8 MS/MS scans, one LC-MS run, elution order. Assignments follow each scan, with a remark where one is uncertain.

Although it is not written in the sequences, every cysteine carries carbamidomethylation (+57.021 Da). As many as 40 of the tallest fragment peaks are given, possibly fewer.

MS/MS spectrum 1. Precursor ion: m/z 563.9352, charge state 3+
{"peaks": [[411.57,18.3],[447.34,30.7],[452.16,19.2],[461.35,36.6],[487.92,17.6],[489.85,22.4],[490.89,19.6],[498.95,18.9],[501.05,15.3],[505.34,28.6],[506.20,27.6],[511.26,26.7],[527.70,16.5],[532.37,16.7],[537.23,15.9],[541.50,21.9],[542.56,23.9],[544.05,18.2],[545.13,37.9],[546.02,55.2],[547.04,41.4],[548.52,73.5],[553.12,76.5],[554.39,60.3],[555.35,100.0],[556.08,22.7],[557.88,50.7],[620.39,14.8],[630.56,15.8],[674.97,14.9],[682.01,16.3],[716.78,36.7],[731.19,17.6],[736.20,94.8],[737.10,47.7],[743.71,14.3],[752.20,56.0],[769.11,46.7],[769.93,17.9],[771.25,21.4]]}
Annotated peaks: 769.11 y7 | 498.95 y9 2+ +QV | 736.20 y13 2+ | 461.35 b8 2+ | 769.93 y7 13C
Hits:
#1 FAPHIQQVSM[Oxidation]ESN[Deamidated]GK 0.30

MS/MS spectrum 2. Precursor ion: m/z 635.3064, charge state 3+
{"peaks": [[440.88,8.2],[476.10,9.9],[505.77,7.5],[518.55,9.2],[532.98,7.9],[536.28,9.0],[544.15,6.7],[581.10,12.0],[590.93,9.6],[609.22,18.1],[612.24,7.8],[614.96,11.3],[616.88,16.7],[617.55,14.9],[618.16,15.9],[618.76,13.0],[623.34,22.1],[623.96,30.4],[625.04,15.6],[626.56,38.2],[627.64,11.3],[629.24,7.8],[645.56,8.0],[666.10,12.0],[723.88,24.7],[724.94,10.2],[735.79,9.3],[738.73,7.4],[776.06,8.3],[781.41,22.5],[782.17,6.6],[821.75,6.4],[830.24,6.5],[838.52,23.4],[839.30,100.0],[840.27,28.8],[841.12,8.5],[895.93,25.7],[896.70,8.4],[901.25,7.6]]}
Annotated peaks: 723.88 y14 2+ | 781.41 y15 2+ +D | 839.30 y16 2+ +D | 895.93 y17 2+ +N | 476.10 b9 2+ | 532.98 b10 2+ +L
Hits:
#1 LNDDGTVHVLN[Deamidated]ETFSGGK 0.70

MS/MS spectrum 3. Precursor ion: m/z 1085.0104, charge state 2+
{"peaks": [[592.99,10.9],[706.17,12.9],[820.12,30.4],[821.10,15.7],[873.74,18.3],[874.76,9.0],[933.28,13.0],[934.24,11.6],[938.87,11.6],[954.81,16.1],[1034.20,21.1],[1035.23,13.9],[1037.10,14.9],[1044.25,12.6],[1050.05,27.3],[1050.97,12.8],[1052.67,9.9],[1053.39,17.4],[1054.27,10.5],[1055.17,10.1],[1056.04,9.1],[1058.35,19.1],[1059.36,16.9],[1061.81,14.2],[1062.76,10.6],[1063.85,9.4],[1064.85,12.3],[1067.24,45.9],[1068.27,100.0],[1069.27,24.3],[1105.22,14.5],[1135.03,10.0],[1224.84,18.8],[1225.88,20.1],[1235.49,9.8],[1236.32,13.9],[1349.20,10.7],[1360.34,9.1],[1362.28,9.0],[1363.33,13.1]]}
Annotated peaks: 592.99 y5 | 706.17 y6 +L | 820.12 y7 +N | 933.28 y8 +L | 1034.20 y9 +T | 1105.22 y10 +A | 1363.33 y12 +EE | 954.81 y18 2+ | 1236.32 b12 | 821.10 y7 13C | 1035.23 y9 13C
Hits:
#1 FLSGGQSEEEATLNLNAM[Oxidation]NK 0.90
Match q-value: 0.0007; Termini: one end was not made by the enzyme

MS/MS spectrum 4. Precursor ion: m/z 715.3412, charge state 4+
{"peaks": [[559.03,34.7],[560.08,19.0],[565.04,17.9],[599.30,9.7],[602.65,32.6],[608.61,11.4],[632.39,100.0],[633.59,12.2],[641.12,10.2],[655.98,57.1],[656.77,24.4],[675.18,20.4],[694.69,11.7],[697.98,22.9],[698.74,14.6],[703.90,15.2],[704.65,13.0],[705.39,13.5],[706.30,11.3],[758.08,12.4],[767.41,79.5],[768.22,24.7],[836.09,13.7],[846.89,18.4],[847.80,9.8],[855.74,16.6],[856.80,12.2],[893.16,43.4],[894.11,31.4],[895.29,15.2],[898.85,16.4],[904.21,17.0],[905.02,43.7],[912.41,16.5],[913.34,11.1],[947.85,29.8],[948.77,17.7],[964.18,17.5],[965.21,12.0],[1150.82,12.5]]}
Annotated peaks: 559.03 y4 | 836.09 y6 +NY | 893.16 y7 +G | 964.18 y8 +A | 855.74 b16 2+ | 912.41 b17 2+ +I | 947.85 b18 2+ +A | 632.39 b18 3+ | 655.98 b19 3+ +A | 1150.82 b22 2+ +GNY | 767.41 b22 3+ | 846.89 b16-H2O 2+ | 894.11 y7 13C | 965.21 y8 13C
Hits:
#1 VGGLN[Deamidated]HSHATQDLYESIAAGNYPEWK 0.55
#2 VGGLNHSHATQ[Deamidated]DLYESIAAGNYPEWK 0.20
Same sequence; the site is what is uncertain.

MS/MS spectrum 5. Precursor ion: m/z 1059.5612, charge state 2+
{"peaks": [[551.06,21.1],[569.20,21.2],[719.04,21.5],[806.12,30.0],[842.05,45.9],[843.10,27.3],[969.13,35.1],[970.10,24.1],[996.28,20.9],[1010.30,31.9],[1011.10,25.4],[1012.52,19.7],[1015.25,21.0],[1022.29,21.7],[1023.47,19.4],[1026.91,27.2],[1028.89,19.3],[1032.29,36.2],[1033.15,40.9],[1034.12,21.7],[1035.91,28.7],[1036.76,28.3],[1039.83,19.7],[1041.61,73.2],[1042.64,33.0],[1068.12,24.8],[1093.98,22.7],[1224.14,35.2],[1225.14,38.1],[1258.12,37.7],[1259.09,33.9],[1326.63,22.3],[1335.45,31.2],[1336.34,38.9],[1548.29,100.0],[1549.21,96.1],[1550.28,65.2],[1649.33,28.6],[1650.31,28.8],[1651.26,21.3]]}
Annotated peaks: 719.04 y7 | 806.12 y8 +S | 969.13 y9 +Y | 1068.12 y10 +V | 1224.14 y12 +GV | 1548.29 y15 +PNI | 1649.33 y16 +T | 569.20 b5 | 551.06 b5-H2O | 1032.29 b10-NH3 | 970.10 y9 13C | 1549.21 y15 13C | 1650.31 y16 13C
Hits:
#1 IQLLTPNIGVVYSGMGPDSR via the M+1 peak 0.45

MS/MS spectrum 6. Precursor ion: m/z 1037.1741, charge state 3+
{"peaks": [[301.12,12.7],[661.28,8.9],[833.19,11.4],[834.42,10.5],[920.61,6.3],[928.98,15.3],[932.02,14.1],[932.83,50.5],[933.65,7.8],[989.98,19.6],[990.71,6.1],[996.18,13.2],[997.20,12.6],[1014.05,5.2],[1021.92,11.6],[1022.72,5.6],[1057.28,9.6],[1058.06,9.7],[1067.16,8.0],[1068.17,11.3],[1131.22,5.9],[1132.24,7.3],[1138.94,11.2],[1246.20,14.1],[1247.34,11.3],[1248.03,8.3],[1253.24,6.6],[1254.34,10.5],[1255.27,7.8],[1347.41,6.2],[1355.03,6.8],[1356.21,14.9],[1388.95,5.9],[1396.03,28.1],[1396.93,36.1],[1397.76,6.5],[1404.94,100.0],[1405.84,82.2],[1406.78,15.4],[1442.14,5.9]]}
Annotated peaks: 301.12 y3 +PGK | 661.28 y6 +NFV | 833.19 y8 +AT | 996.18 y9 +Y | 1067.16 y10 +A | 1253.24 y11 +W | 932.83 y17 2+ | 989.98 y18 2+ +D | 1131.22 b11 | 1246.20 b12 +D | 928.98 b18 2+ | 1021.92 b19 2+ +W | 1057.28 b20 2+ +A | 1138.94 b21 2+ +Y | 1404.94 b26 2+ | 1396.03 b26-H2O 2+ | 1247.34 b12 13C
Hits:
#1 GPLENLADHLADPVNN[Deamidated]NAWAYATNFVPGK 0.30
#2 GPLENLADHLADPVNNN[Deamidated]AWAYATNFVPGK 0.25
#3 GPLENLADHLADPVN[Deamidated]NNAWAYATNFVPGK 0.25
Same sequence; the site is what is uncertain.

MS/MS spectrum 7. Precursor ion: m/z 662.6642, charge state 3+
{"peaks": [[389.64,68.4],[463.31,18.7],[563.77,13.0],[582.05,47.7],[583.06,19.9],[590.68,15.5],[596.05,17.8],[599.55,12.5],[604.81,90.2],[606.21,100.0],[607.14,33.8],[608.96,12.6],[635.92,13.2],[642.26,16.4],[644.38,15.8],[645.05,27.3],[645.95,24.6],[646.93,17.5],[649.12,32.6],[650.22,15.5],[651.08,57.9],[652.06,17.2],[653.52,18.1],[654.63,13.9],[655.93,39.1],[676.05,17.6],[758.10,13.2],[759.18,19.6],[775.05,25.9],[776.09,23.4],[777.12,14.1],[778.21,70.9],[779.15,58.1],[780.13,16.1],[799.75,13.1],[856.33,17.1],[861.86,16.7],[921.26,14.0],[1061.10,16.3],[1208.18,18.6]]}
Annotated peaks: 582.05 y4 | 778.21 y6 +PV | 389.64 y6 2+ | 463.31 y7 2+ +F | 606.21 y10 2+ +GN[Deamidated]N | 655.93 y11 2+ +V | 676.05 b6 | 775.05 b7 +V | 1061.10 b10 +GN[Deamidated]N | 1208.18 b11 +F | 604.81 b11 2+ | 653.52 b12 2+ +P | 758.10 b7-NH3 | 583.06 y4 13C
Hits:
#1 EGNFDIVGN[Deamidated]NFPVFFIR 0.80

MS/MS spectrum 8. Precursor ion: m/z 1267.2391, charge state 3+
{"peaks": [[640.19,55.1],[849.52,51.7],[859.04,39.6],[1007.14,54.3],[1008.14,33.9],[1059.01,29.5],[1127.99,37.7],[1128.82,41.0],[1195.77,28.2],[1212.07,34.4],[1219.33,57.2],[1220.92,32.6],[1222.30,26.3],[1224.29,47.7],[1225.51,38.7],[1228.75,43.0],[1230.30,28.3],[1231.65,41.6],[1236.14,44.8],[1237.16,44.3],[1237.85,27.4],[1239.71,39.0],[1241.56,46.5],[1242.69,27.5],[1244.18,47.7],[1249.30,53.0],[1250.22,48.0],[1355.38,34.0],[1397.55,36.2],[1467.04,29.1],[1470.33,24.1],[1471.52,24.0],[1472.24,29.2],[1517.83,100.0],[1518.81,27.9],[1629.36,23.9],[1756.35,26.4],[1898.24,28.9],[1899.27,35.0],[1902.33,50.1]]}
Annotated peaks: 1397.55 b25 2+ | 1517.83 b28 2+ +AGL
Hits:
#1 FLGPFSEQTPSYLTGEFPGDYGWDTAGLSADPETF 0.60

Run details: Cleaved with trypsin. Spectra were acquired by CID fragmentation. Low-resolution MS/MS; allow 0.5 m/z on fragment masses.